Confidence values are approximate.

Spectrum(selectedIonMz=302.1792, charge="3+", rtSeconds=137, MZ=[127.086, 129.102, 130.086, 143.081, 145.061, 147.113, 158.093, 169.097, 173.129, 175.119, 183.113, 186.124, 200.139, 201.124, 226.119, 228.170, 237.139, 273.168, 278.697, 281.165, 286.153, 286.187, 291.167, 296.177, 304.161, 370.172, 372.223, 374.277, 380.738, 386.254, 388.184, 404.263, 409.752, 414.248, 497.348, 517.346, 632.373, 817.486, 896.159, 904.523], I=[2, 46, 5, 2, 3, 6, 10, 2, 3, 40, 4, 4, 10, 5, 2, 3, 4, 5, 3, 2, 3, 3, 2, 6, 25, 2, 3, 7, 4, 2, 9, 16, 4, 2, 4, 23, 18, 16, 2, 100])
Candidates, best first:
#1 SGKDLTKR (0.99)
Modified residues: none
Theoretical neutral mass: 903.5138 Da
Error: +2.2 ppm
Intensity explained: 63%
Measured neutral mass: 903.516 Da
Order not shown by the fragments: T6-K7
Ions assigned: y(1) +R = 175.12; y(3) +TK = 404.26; y(4) +L = 517.35; y(5) +D = 632.37; y(6)++ +K = 380.74; y(7) +G = 817.49; y(7)+++ = 273.17; b(2) +SG = 145.06; b(4) +KD = 388.18; y(1)-NH3 = 158.09; y(2)-NH3 = 286.19; y(3)-H2O = 386.25; y(6)-NH3++ = 372.22; b(4)-H2O = 370.17; precursor-H2O+++ = 296.18; precursor = 904.52

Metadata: Protease: trypsin. Run on Q Exactive.